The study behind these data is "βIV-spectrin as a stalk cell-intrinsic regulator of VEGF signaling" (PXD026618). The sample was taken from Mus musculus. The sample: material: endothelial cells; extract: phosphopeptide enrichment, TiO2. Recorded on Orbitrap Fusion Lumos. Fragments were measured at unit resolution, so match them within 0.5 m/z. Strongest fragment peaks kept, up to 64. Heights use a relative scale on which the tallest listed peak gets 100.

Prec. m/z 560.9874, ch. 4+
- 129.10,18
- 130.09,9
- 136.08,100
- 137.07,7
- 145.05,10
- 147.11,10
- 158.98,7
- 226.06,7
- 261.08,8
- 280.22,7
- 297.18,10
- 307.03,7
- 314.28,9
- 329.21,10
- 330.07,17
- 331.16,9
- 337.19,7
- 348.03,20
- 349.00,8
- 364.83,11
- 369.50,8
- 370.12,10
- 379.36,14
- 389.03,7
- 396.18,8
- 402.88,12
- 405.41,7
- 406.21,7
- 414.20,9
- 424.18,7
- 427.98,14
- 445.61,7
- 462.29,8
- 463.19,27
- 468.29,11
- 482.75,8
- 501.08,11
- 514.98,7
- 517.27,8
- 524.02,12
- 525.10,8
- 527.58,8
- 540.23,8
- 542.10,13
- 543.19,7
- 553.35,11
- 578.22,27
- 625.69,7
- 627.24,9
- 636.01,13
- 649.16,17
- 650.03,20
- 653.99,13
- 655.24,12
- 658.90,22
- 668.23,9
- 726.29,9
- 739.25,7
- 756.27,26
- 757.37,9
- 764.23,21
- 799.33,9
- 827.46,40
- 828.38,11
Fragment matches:
147.11 → y1 +K
261.08 → y2 +N
348.03 → y3 +S
463.19 → y4 +D
578.22 → y5 +D
649.16 → y6 +A
764.23 → y7 +D
329.21 → b3 +TAR
540.23 → b5 +PN
627.24 → b6 +S
314.28 → b6++
756.27 → b7 +E
827.46 → b8 +A
414.20 → b8++
330.07 → y3-H2O
625.69 → b13-H3PO4++
145.05 → a2
757.37 → b7 isotope
828.38 → b8 isotope
Peptide matches:
* TARPNSEAPLS(ph)GSEDADDSNK | 0.65
* TARPNSEAPLSGS(ph)EDADDSNK | 0.35
From protein: Eukaryotic translation initiation factor 5B (Eif5b, Q05D44)
Protein positions: 127-147
Species: Mus musculus